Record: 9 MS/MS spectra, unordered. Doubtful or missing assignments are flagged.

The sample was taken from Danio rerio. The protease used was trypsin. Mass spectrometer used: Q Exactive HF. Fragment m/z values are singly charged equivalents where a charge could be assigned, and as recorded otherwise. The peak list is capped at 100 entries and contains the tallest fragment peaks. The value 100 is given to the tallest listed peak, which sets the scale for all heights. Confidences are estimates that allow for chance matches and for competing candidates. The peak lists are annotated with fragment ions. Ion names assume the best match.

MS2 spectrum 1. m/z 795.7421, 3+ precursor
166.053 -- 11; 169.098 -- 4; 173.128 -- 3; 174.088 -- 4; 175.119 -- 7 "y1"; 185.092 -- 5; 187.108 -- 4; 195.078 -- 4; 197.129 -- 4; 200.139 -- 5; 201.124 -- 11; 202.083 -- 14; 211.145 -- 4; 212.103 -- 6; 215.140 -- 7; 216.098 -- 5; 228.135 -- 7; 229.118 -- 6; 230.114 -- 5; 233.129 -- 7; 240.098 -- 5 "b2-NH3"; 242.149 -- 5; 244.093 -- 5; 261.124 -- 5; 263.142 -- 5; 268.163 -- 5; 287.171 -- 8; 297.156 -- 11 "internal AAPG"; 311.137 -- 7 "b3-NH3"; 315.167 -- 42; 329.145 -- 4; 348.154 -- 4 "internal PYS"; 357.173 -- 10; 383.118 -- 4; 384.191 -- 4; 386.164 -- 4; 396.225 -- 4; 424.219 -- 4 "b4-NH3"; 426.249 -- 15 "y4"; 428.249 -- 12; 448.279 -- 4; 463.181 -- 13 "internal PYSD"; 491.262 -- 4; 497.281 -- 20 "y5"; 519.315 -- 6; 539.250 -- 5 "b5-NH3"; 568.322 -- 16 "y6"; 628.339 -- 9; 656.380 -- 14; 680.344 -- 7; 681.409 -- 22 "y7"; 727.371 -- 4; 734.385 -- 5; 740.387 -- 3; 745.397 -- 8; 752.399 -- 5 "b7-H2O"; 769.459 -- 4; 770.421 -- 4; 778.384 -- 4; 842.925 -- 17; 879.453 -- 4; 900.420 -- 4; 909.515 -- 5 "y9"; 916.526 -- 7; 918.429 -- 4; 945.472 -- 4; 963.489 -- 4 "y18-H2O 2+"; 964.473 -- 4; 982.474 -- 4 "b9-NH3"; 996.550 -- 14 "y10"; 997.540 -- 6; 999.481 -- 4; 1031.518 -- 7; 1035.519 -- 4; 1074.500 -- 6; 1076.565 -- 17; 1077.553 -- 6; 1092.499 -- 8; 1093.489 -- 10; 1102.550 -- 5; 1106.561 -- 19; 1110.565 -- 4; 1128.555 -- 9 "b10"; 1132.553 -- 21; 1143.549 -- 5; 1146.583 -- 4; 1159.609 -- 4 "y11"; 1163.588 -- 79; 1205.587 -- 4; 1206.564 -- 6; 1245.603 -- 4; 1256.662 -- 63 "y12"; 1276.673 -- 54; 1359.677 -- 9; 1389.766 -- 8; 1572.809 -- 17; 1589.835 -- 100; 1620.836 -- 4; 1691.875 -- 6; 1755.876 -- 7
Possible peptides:
- QQAIDLTQTEPYSDIIAAPGPR picked at isotope +1, probability 90%

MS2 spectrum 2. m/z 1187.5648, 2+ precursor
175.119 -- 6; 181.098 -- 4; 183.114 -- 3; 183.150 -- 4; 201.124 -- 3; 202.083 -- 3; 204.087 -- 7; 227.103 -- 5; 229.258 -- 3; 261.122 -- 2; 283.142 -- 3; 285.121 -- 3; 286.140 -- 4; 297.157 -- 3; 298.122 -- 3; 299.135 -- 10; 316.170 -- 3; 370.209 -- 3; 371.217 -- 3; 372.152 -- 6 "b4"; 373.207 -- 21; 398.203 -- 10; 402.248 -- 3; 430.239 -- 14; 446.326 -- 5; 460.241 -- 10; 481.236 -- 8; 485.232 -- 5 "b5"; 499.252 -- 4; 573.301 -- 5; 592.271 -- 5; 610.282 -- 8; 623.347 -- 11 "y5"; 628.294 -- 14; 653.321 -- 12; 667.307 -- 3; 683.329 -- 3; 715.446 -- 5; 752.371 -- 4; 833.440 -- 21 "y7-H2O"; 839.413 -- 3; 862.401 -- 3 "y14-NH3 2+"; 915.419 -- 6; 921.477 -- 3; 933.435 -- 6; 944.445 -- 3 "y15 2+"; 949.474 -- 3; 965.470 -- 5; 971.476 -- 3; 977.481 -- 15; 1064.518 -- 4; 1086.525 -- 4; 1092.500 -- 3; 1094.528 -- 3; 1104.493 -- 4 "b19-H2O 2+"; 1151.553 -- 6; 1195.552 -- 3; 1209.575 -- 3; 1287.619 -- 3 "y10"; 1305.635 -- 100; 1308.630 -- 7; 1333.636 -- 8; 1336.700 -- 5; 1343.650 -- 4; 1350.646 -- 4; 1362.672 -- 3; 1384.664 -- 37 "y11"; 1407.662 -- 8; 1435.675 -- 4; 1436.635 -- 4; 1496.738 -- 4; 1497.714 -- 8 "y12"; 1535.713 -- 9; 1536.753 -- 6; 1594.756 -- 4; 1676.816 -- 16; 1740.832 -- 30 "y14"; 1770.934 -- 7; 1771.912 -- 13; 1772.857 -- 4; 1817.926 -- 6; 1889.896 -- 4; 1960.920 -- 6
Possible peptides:
- GAQDIFNELPC[Carbamidomethyl]EFVEPHELK picked at isotope +2, probability 55%

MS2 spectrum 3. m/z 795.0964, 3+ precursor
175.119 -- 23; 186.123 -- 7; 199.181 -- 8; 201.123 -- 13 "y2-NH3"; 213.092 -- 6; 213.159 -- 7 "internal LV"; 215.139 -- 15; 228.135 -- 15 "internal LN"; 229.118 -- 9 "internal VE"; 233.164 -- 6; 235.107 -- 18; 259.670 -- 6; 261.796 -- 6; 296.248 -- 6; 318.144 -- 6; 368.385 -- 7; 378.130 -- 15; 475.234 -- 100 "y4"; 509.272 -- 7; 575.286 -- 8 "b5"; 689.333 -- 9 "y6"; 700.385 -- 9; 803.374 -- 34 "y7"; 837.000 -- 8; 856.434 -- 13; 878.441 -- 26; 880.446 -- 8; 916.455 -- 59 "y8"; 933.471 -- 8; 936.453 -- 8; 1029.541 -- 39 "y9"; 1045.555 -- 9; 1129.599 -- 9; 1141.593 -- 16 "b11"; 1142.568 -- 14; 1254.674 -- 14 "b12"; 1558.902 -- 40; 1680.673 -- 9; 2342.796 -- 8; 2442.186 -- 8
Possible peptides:
- FALNEPALVEGLVLINVDPC[Carbamidomethyl]AK picked at isotope +1, probability 90%

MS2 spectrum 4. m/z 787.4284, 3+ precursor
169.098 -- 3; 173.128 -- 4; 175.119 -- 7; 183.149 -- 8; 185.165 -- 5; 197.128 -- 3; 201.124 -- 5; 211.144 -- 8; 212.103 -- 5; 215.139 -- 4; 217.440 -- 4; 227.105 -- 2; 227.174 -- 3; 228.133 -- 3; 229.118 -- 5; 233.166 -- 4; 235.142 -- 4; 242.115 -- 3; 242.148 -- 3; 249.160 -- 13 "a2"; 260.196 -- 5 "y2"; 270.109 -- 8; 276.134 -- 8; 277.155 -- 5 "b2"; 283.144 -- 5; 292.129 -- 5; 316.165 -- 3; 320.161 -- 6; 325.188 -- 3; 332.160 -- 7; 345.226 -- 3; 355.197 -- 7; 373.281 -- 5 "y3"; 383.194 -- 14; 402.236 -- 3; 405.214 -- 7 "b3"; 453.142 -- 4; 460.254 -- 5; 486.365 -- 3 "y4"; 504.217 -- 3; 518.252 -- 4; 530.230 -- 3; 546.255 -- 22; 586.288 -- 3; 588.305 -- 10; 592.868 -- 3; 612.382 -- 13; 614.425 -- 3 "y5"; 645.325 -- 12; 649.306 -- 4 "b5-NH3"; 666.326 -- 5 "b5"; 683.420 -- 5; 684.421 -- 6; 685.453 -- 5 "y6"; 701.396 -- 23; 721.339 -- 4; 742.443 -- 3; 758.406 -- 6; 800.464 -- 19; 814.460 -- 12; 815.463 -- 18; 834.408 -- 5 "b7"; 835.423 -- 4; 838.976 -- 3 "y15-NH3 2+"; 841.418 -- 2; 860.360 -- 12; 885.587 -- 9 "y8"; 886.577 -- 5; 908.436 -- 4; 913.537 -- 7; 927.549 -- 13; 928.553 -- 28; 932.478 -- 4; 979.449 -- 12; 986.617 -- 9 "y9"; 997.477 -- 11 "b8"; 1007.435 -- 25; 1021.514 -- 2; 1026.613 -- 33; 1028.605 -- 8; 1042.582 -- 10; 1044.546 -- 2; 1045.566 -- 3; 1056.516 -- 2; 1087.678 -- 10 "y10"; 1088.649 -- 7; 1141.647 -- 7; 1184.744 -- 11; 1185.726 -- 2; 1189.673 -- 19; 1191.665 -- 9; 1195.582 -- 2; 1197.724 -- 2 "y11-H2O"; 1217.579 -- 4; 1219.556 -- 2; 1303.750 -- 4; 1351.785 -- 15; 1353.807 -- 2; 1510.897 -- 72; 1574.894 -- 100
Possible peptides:
- LYQFNPAYFQTTVTAQILLK picked at isotope +1, probability 90%

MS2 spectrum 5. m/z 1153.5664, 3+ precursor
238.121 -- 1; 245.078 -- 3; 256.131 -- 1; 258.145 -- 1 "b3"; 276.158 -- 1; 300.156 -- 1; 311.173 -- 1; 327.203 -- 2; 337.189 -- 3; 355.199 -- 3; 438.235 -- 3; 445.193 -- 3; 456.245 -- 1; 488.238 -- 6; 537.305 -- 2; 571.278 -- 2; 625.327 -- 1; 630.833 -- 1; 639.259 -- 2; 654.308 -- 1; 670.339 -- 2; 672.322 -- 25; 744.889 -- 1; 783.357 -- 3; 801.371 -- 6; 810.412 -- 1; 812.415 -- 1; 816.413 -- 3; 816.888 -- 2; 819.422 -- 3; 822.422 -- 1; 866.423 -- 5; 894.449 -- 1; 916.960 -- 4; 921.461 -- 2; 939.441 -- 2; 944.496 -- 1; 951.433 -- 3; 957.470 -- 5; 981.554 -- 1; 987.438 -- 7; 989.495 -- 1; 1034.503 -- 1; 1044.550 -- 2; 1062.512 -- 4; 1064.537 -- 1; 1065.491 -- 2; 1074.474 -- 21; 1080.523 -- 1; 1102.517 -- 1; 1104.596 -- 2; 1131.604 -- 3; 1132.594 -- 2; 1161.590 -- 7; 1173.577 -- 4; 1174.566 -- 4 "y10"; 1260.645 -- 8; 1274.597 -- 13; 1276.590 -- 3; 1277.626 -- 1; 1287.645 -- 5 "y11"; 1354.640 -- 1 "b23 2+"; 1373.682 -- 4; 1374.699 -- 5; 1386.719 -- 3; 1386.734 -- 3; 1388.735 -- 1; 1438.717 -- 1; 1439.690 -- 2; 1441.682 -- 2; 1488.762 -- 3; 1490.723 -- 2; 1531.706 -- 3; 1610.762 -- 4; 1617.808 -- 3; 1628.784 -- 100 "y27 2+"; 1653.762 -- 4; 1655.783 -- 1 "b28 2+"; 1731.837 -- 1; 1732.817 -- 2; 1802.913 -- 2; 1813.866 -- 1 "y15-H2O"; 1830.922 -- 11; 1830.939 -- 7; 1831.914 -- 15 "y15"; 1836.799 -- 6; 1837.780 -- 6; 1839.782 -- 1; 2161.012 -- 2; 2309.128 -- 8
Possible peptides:
- SLGGEGNFNWRFLFPFHYLPAEQLC[Carbamidomethyl]TIDK picked at isotope +2, probability 50%

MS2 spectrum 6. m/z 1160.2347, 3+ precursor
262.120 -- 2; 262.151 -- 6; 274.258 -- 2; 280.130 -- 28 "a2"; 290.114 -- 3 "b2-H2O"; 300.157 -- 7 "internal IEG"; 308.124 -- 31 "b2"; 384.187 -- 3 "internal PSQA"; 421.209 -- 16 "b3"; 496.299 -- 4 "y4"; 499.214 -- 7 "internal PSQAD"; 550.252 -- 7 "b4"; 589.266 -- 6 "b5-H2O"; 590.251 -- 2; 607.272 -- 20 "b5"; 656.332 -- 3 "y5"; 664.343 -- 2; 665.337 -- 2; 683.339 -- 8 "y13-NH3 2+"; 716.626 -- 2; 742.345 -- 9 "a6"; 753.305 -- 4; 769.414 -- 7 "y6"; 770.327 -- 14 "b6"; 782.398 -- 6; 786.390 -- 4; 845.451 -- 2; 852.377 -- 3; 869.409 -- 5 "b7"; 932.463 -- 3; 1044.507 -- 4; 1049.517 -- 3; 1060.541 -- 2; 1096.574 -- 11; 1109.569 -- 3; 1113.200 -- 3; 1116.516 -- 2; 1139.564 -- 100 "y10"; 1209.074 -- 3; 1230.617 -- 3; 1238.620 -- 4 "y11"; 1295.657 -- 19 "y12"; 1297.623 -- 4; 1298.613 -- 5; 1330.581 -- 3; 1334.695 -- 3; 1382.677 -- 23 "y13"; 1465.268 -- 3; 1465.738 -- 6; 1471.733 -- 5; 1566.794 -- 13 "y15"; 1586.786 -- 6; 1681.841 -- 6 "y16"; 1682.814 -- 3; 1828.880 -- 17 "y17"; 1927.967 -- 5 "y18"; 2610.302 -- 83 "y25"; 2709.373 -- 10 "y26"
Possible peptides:
- [Carbamidomethyl]-SYIEGYVPSQADIAVFDALSGVPSADLC[Carbamidomethyl]HALR, probability 70%

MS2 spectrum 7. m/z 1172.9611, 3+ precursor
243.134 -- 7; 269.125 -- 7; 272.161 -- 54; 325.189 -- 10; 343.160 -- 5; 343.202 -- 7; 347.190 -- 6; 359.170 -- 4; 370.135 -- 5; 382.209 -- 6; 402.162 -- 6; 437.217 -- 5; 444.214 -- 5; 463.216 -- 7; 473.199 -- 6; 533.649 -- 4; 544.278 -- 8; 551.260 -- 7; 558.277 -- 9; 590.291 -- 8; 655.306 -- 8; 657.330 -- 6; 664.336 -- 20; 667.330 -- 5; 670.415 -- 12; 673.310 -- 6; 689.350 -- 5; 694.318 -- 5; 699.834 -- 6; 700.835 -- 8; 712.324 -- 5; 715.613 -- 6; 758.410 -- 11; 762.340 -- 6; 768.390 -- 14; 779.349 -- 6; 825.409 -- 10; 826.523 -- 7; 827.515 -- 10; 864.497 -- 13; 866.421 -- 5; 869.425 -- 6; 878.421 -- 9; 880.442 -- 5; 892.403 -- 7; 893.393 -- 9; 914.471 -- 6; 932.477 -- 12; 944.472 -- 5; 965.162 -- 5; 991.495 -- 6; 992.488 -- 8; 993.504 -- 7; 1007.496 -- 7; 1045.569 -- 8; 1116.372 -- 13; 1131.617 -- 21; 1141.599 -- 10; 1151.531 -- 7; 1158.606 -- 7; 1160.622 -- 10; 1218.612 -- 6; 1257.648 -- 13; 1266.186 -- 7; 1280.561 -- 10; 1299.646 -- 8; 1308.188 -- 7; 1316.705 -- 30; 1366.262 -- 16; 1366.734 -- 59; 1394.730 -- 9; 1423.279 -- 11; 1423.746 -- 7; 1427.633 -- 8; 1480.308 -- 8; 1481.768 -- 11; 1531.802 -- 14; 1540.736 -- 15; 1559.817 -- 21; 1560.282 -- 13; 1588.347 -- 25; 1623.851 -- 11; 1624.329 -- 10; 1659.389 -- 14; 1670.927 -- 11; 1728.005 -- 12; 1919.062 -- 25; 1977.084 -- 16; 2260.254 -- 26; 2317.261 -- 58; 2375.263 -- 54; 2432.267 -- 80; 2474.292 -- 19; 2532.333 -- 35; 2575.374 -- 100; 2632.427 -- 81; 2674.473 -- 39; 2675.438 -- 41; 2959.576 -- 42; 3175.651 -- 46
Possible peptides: no peptide assigned

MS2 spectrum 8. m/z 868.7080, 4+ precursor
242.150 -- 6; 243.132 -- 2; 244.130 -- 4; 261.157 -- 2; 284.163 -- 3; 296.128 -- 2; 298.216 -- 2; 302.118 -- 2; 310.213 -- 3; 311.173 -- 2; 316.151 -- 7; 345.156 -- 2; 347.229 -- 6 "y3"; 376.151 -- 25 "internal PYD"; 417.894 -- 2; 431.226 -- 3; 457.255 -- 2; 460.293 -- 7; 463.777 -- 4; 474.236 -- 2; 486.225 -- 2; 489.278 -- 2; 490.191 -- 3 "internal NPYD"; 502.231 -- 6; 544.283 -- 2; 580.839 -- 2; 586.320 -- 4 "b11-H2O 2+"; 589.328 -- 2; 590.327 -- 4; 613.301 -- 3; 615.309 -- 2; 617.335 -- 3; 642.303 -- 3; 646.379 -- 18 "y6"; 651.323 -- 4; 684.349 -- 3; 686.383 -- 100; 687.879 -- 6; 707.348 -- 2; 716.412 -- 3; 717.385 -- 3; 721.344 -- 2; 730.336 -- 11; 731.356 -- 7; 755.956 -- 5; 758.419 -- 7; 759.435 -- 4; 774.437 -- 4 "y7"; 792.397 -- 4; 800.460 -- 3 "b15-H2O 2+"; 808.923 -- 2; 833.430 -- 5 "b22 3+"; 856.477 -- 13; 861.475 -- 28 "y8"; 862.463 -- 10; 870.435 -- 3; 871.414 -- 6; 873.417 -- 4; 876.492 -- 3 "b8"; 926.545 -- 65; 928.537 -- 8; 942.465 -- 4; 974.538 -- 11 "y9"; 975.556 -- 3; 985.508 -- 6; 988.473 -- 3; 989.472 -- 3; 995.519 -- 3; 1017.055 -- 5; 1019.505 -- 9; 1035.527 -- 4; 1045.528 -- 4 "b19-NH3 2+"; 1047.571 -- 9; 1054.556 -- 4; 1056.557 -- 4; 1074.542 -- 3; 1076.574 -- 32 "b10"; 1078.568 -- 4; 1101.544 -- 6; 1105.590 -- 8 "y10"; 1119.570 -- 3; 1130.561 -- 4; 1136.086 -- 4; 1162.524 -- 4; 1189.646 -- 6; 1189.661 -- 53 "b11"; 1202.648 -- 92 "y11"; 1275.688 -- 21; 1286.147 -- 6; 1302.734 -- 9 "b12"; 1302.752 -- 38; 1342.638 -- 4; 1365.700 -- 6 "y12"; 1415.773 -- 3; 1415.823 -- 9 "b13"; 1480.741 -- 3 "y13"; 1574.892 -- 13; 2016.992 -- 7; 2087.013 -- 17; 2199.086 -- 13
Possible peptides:
- TGHKPELLEALLITTNPYDYPMISQGEITVK, probability 90%

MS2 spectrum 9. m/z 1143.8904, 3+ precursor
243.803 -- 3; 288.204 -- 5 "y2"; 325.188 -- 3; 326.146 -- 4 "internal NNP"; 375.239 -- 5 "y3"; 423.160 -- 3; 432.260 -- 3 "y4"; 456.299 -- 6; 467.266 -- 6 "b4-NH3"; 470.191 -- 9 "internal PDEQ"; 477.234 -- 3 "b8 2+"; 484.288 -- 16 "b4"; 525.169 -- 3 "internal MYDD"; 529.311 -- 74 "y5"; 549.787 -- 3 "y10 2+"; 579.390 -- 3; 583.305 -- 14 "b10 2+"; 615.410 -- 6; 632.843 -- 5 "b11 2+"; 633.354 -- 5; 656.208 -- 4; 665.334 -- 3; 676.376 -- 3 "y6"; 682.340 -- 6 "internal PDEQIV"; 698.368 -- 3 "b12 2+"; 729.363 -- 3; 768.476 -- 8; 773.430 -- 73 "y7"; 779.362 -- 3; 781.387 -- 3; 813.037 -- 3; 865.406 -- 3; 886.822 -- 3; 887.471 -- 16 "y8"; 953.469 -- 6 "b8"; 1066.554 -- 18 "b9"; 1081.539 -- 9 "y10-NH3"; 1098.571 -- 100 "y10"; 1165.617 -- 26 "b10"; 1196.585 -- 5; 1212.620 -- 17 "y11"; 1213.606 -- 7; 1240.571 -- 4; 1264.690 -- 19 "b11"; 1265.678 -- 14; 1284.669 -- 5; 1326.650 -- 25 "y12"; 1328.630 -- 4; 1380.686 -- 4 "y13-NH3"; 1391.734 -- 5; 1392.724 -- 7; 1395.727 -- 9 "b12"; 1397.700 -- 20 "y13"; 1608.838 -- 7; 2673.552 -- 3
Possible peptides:
- K[Carbamidomethyl]QGIPDEQIVVMMYDDIANNPNNPFPGSIR, probability 55%
- [Carbamidomethyl]-KQGIPDEQIVVMMYDDIANNPNNPFPGSIR, probability 20%